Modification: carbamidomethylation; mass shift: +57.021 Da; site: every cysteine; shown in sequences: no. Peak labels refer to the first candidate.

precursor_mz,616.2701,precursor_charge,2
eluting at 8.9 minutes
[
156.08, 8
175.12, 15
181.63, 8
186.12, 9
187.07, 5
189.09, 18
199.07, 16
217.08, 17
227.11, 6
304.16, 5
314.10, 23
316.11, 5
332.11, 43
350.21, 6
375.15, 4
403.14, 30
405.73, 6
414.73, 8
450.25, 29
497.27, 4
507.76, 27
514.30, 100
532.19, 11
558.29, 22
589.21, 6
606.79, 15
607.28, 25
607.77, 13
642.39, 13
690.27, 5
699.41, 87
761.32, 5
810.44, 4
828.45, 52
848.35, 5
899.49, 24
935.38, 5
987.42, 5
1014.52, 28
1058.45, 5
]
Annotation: 156.08: y1 | 227.11: y2 | 690.27: y6 | 761.32: y7 | 848.35: y8 | 935.38: y9 | 987.42: b10-H2O | 1058.45: b11-H2O
Ranked matches:
#1 QPASSANGYEAH, fairly high
PTMs: none
Chemical formula: C51H74N16O20
Theoretical neutral mass: 1230.5265 Da
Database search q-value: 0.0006
From protein: Increased sodium tolerance protein 2 (IST2, P38250)
Protein positions: 651-662
Protein's organism: Saccharomyces cerevisiae
Measured neutral mass: 1230.526 Da
Order not shown by the fragments: Q1-A3, N7-E10

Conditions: The sample analysed here came from Saccharomyces cerevisiae. Recorded for this sample: strain: BY4741; material: isolated vacuoles; genotype: wild type; time: stationary phase. The peptides come from proteins digested with trypsin. Tandem mass spectra were obtained on Orbitrap Eclipse by means of HCD fragmentation.